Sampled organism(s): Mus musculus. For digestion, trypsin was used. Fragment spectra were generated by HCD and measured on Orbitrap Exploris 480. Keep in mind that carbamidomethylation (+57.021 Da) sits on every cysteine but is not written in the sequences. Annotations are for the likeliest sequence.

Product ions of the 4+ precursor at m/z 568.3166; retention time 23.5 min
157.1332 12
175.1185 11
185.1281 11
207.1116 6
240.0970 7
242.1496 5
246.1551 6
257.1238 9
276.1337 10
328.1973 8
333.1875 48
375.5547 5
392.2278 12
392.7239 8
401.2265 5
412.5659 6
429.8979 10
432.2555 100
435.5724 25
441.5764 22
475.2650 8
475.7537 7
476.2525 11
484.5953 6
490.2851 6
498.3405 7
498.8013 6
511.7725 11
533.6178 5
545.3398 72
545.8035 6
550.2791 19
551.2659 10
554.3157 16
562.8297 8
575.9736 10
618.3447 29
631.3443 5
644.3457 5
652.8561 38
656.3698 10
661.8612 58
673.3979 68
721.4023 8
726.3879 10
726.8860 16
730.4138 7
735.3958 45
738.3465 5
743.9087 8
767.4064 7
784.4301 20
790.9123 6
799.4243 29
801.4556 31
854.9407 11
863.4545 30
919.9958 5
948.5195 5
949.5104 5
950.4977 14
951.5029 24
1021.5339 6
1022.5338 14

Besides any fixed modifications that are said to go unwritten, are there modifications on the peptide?
No, there is none to report.

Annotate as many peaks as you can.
{"175.12": "y1", "242.15": "internal QL", "246.16": "y2", "257.12": "internal QQ", "276.13": "internal FQ", "328.20": "y6-H2O²⁺", "333.19": "y3", "392.23": "y7-H2O²⁺", "412.57": "b10³⁺", "432.26": "y4", "441.58": "b11³⁺", "490.29": "b8²⁺", "498.34": "b4", "545.34": "y5", "545.80": "b9-NH3²⁺", "554.32": "b9²⁺", "575.97": "b14³⁺", "618.34": "b10²⁺", "652.86": "b11-H2O²⁺", "656.37": "y6-NH3", "661.86": "b11²⁺", "673.40": "y6", "726.39": "b12-H2O²⁺", "726.89": "b12-NH3²⁺", "735.40": "b12²⁺", "738.35": "internal PQQQQQ", "784.43": "y7-NH3", "790.91": "b13-NH3²⁺", "799.42": "b13²⁺", "801.46": "y7", "854.94": "b14-NH3²⁺", "863.45": "b14²⁺", "920.00": "b15²⁺", "948.52": "y8"}

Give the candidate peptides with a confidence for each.
KQKLPQQQQQSFQQLVSAR (confident)

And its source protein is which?
Prospero homeobox protein 1 (Prox1, P48437), residues 210 to 228.

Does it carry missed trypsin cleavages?
2 (after K1 and K3).

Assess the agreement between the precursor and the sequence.
Calc. m/z 568.3146, error +3.6 ppm.